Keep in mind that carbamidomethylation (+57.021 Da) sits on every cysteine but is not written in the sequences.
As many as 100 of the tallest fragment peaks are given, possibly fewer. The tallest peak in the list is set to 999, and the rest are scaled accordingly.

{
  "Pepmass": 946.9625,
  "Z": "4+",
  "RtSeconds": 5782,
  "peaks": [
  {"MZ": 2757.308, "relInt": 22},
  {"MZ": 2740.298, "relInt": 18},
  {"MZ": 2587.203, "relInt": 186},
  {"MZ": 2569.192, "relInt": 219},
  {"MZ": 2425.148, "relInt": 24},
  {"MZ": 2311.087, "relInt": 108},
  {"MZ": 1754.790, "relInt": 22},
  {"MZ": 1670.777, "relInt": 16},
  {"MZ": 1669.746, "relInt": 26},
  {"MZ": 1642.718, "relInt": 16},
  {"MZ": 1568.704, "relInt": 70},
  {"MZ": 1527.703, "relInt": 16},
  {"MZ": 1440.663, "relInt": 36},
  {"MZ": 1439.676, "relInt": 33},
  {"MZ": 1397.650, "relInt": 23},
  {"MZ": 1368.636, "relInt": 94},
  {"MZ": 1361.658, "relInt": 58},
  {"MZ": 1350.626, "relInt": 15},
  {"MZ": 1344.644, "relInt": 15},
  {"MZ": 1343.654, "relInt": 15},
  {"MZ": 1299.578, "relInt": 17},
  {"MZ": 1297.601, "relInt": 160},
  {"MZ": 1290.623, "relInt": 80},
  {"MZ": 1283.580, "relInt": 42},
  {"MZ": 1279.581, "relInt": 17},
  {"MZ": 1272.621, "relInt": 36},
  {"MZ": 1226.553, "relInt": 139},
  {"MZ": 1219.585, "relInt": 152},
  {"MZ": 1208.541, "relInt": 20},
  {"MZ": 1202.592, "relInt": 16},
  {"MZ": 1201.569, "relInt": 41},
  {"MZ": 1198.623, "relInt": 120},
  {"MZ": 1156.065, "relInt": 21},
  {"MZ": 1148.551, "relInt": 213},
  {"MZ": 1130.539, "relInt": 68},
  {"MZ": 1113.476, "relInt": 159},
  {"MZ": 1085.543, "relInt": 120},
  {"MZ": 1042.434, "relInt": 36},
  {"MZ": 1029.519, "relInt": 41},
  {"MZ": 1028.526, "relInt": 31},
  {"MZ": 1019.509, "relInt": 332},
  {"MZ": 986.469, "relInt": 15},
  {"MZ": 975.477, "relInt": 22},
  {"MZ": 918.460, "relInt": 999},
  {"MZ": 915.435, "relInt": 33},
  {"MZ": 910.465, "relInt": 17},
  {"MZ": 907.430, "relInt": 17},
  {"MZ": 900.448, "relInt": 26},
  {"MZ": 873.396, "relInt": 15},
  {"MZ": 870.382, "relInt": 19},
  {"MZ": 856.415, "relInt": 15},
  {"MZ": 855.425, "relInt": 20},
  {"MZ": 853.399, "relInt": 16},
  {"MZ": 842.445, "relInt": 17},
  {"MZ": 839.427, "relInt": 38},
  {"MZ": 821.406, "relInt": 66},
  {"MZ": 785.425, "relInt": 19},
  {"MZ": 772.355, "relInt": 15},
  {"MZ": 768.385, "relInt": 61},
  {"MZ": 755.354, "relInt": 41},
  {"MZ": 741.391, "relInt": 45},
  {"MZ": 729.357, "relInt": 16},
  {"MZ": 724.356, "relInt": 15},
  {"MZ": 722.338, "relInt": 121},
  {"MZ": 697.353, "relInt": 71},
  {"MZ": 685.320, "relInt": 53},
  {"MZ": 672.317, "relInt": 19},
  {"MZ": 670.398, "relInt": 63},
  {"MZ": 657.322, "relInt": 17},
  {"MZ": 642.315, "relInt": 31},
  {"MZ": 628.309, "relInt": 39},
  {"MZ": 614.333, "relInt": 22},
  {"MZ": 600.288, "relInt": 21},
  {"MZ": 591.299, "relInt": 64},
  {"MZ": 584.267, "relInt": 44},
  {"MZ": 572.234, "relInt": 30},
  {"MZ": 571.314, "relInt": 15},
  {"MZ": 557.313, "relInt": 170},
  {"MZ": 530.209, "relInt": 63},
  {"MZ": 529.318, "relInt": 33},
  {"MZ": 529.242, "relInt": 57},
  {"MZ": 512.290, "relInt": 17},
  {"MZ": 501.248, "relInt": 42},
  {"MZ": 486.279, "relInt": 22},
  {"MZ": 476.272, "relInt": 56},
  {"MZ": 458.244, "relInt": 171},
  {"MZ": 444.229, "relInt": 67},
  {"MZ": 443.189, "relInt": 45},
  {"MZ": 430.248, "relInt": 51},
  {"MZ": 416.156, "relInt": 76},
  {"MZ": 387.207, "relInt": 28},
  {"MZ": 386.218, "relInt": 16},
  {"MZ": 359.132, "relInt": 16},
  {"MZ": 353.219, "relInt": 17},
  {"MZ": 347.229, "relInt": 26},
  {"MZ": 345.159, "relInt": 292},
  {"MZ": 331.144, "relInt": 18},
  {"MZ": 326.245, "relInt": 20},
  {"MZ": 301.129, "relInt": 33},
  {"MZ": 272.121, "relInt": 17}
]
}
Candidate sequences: {"ACLIVIDGWGIPSEESPKN[Deamidated]GDAIAAAETPVMDELSK": 0.75}
Marked peaks:
ion	m/z
y3	347.229
y4	476.272
y5	591.299
y6	722.338
y7	821.406
y8	918.460
y9	1019.509
y10	1148.551
y11	1219.585
y12	1290.623
y13	1361.658
y20 2+	1029.519
y25	2587.203
y27	2757.308
b3	345.159
b4	458.244
b5	557.313
b6	670.398
b7	785.425
b8	842.445
b9	1028.526
b10	1085.543
b11	1198.623
b22	2311.087
b22 2+	1156.065
y8-H2O	900.448
y9-H2O 2+	501.248
y10-H2O	1130.539
y11-H2O	1201.569
y12-H2O	1272.621
y13-H2O	1343.654
y13-NH3	1344.644
y14-NH3 2+	729.357
y25-H2O	2569.192
y27-NH3	2740.298
a4	430.248
a5	529.318
internal GWG	301.129
internal LIV	326.245
internal DGW	359.132
internal CLI	387.207
internal DGWG	416.156
internal PSEES	530.209
internal PVMDE	572.234
internal PKN[Deamidated]GDA	584.267
internal PVMDEL	685.320

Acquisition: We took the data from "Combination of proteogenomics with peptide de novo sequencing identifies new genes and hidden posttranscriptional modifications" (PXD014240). Species of origin: Sordaria macrospora. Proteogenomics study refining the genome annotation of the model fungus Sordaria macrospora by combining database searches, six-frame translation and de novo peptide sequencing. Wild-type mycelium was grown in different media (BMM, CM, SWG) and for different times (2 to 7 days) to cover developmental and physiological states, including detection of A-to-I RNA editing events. Enzyme used for proteolysis: trypsin.